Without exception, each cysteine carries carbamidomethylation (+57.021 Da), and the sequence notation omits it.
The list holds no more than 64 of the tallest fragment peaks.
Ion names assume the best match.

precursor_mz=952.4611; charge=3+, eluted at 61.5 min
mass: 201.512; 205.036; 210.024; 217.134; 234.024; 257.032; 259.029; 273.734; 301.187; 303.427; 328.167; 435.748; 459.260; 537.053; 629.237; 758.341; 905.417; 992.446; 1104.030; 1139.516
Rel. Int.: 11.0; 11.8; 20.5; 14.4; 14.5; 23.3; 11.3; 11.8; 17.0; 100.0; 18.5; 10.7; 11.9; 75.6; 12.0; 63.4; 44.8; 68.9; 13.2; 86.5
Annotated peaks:
* 301.187 = y3
* 459.260 = internal PFTL
* 758.341 = y9
* 905.417 = y10
* 992.446 = y11
* 1139.516 = y12
Proposed peptide: ATPFTLPNKASSNGGSSVFSFGGGNGDGPK
Confidence in the match: 0.60

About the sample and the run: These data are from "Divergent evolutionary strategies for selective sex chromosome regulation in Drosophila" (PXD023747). The sample derives from Drosophila virilis. FLAG pull-down; on-bead trypsin digestion, reduction, alkylation, desalting; Ultimate 3000 nanoLC, 15 cm ReproSil C18-AQ column, 50-min acetonitrile gradient; Q Exactive HF, data-dependent top-10 acquisition, label-free. Recorded for this sample: treatment: FLAG pull-down of MSL2vir-FLAG; extract: anti-FLAG affinity purification, on-bead tryptic digest. Digestion enzyme: trypsin. Spectra were acquired by HCD fragmentation; the instrument was Q Exactive HF.